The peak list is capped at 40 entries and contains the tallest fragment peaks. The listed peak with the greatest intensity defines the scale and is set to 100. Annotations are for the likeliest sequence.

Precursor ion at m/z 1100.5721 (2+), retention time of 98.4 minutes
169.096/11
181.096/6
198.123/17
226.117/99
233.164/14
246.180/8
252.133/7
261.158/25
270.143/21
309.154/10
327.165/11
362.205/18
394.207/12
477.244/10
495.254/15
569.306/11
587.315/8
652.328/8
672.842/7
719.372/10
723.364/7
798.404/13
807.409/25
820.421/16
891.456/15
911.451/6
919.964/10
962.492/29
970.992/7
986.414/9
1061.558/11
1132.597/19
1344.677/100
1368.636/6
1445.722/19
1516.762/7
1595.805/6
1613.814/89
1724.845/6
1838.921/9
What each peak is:
1344.677 → y13
226.117 → internal-PQ
1613.814 → y16
962.492 → y9
807.409 → y16^2+
261.158 → b2
270.143 → internal-PAT
1445.722 → y14
1132.597 → y11
362.205 → b3
198.123 → internal-PQ-28
820.421 → y7
495.254 → internal-PQPAT
891.456 → y8
233.164 → a2
798.404 → y16-18^2+
394.207 → internal-PQPA
169.096 → internal-PA
1061.558 → y10
569.306 → b5-18
327.165 → internal-TPQ
309.154 → internal-TPQ-18
919.964 → y18^2+
719.372 → y6
1838.921 → y18
587.315 → b5
246.180 → y2
672.842 → y13^2+
1516.762 → y15
723.364 → y14^2+
252.133 → internal-PAT-18
911.451 → y18-17^2+
1595.805 → y16-18
1724.845 → y17-17
Peptide: IFTPQPATPDAVAATC(+57.02)AEIVK
Reliability: very strong
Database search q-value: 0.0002
Measured neutral mass: 2199.130 Da
Residues whose order the peaks leave open: I1-F2, P4-Q5, P9-D10, C16-I19, V20-K21

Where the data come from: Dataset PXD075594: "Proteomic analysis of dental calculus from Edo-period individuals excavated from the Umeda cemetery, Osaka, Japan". The sample: organism: Homo sapiens; material: dental calculus (archaeological). Proteins were proteolysed with trypsin. MS2 spectra: HCD, acquired on Q Exactive Plus.